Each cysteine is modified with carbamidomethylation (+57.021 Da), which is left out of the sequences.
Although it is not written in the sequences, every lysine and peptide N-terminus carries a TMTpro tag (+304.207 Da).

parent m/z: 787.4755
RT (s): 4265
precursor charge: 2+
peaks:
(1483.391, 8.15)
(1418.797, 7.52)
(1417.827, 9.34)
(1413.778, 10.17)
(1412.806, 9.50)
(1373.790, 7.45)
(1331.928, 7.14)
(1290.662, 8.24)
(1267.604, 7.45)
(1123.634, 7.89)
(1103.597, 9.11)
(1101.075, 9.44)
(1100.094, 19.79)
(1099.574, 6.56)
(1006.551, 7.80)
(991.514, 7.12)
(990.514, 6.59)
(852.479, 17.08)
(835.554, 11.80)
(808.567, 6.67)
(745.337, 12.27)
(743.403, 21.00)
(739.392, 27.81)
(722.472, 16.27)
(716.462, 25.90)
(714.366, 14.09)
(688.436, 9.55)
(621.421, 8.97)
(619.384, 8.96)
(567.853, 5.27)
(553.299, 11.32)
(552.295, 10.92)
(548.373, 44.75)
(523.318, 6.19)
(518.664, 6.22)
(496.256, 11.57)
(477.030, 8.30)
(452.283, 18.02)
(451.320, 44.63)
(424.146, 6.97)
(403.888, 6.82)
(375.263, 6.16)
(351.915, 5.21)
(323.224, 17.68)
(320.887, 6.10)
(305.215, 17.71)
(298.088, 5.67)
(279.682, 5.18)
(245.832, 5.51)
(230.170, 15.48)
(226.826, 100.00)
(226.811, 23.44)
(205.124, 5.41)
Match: FATDITAVK (confident, 99%)
Chemical formula: C60[13C]14H122N12[15N]4O20; Calculated monoisotopic mass: 1572.9372 Da; Matched intensity: 25%; Backbone bonds with an ion: 6 of 8; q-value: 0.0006; Protein match: Methyl-accepting chemotaxis protein (mcpA, Q6MJE7); Position in protein: 152-160; Taxon: Bdellovibrio bacteriovorus; Measured neutral mass: 1572.936 Da; Order not shown by the fragments: T3-D4, A7-V8
Labelled peaks:
305.215 → whole tag
451.320 → y1
452.283 → b1
523.318 → b2
621.421 → y3
722.472 → y4
739.392 → b4
835.554 → y5
852.479 → b5
1006.551 → b7-H2O
1123.634 → b8

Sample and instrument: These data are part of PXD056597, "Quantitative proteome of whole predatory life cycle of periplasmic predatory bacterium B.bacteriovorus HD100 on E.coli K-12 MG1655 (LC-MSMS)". Source organism: Bdellovibrio bacteriovorus HD100. Experimental condition: strain: HD100 and K-12 MG1655; material: cell pellet; genotype: wild type; medium: Ca/HEPES buffer. Protease: trypsin. Acquisition was done on Orbitrap Fusion Lumos.